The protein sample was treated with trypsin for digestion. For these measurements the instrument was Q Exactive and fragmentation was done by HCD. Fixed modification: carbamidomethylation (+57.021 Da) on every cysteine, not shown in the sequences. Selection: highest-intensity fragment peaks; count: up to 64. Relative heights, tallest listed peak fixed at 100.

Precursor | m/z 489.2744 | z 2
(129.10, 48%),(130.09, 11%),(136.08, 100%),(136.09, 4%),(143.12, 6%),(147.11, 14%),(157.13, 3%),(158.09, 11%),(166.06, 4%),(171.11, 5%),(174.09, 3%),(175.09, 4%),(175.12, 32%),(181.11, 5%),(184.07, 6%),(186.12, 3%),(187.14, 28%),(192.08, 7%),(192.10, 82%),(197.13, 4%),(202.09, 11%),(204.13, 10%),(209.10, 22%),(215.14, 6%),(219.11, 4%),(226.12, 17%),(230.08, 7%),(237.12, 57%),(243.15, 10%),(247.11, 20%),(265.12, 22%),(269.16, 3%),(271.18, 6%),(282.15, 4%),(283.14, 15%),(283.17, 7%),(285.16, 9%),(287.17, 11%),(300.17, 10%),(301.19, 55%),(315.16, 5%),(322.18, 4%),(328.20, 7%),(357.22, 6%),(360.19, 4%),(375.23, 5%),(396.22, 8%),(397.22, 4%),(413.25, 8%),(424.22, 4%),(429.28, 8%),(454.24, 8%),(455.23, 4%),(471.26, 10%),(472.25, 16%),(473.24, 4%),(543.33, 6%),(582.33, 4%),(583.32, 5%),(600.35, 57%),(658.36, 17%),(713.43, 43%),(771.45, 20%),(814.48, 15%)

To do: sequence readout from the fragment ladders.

Precursor m/z = 489.2744, charge = 2+, neutral mass = 976.534 Da.

With water plus a proton (19.018) as the starting point, the y ladder from the C-terminus reads:
y1 147.11: +128.09 = K
y2 204.13: +57.02 = G
y3 301.19: +97.06 = P
y4 429.28: +128.09 = K
y5 543.33: +114.05 = N
y6 600.35: +57.02 = G
y7 713.43: +113.08 = L/I
y8 814.48: +101.05 = T
Last y ion to MH+: 163.06 = Y

Result: YTIGNKPGK, 976.534 Da (calculated). Telling L from I takes more than these masses.

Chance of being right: 99%
Marked peaks:
mz,ion
147.11,y1
204.13,y2
301.19,y3
429.28,y4
543.33,y5
600.35,y6
713.43,y7
357.22,y7^2
814.48,y8
265.12,b2
129.10,y1-18
130.09,y1-17
186.12,y2-18
283.17,y3-18
583.32,y6-17
247.11,b2-18
360.19,b3-18
237.12,a2
143.12,internal IG-28
171.11,internal IG
187.14,internal TI-28
197.13,internal TI-18
215.14,internal TI
243.15,internal NK
285.16,internal IGN
300.17,internal GNK
397.22,internal GNKP
413.25,internal IGNK
136.08,Imm-Y